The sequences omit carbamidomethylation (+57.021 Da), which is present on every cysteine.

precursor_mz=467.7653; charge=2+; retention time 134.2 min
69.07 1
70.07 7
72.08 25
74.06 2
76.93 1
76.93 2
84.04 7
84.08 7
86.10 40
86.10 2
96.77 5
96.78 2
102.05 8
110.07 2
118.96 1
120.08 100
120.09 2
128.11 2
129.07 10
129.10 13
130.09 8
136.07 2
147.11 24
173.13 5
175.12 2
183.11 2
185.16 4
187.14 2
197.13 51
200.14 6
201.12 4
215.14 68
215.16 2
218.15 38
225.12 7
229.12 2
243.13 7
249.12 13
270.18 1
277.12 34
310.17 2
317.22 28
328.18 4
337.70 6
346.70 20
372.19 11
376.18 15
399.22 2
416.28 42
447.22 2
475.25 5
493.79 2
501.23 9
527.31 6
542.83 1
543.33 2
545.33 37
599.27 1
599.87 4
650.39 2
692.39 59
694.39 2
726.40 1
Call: EIFEVVAK (0.99)
Modified residues: none; Monoisotopic mass: 933.5171 Da; Precursor mass error: -1.2 ppm; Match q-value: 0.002; Measured neutral mass: 933.516 Da; Order taken from the database: E1-I2
Peak annotations: 120.08 (imm(F)) | 215.14 (a2) | 692.39 (y6) | 416.28 (y4) | 86.10 (imm(L/I)) | 218.15 (y2) | 545.33 (y5) | 277.12 (internal FE) | 317.22 (y3) | 72.08 (imm(V)) | 147.11 (y1) | 346.70 (y6^2+) | 376.18 (internal FEV) | 129.10 (y1-H2O) | 249.12 (internal FE-CO) | 372.19 (b3-H2O) | 501.23 (b4-H2O) | 102.05 (a1) | 130.09 (y1-NH3) | 84.04 (imm(E-H2O)) | 225.12 (b2-H2O) | 84.08 (imm(K-NH3)) | 243.13 (b2) | 527.31 (y5-H2O) | 337.70 (y6-H2O^2+) | 200.14 (y2-H2O) | 475.25 (internal FEVV) | 201.12 (y2-NH3) | 328.18 (internal EVV) | 310.17 (internal EVV-H2O) | 229.12 (internal EV) | 399.22 (internal EVVA)

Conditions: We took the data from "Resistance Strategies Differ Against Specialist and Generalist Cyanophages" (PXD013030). Conditions of this sample: organism: Synechococcus; treatment: cyanophage infection. Protease for the digest: trypsin. The instrument in this experiment was Q Exactive; ions were fragmented by HCD.